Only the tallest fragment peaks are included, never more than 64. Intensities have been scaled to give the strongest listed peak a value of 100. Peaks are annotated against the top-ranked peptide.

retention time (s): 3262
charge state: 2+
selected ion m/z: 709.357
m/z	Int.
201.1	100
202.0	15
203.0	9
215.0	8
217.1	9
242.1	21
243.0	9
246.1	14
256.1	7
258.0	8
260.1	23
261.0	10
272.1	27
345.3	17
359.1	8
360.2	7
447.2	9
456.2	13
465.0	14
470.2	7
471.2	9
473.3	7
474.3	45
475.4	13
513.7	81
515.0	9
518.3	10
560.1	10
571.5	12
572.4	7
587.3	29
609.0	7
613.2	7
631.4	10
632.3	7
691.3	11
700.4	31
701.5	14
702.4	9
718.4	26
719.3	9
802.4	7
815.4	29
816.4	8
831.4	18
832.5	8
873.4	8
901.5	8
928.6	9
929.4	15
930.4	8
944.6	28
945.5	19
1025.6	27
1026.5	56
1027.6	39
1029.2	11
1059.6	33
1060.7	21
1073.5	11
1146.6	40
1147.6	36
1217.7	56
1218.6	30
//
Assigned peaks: 246.1 y2, 345.3 y3, 474.3 y4, 587.3 y5, 815.4 y7, 944.6 y8, 1059.6 y9, 1146.6 y10, 1217.7 y11, 201.1 b2, 272.1 b3, 359.1 b4, 718.4 b7, 831.4 b8, 1073.5 b10, 456.2 b5-H2O, 475.4 y4 iso1, 719.3 b7 iso1, 816.4 y7 iso1, 832.5 b8 iso1, 945.5 y8 iso1, 1060.7 y9 iso1, 1147.6 y10 iso1, 1218.6 y11 iso1
Best match: AEASDEDLIEVVK (prob. 0.99)
Modifications: none; Theoretical neutral mass: 1416.6984 Da; Share of listed intensity explained: 52%; Backbone bonds with an ion: 10 of 12; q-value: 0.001; Measured neutral mass: 1416.699 Da; Termini: one end was not made by the enzyme; Order taken from the database: A1-E2, V12-K13

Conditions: The sample was obtained from Arabidopsis thaliana. Sample conditions: genotype: DCS5 overexpression (YFP tag); treatment: immunoprecipitation bait DCS5 (YFP tag). enzyme=trypsin. Fragmentation by HCD; spectra measured on Orbitrap Fusion. MS2 resolution: low (0.5 m/z tolerance).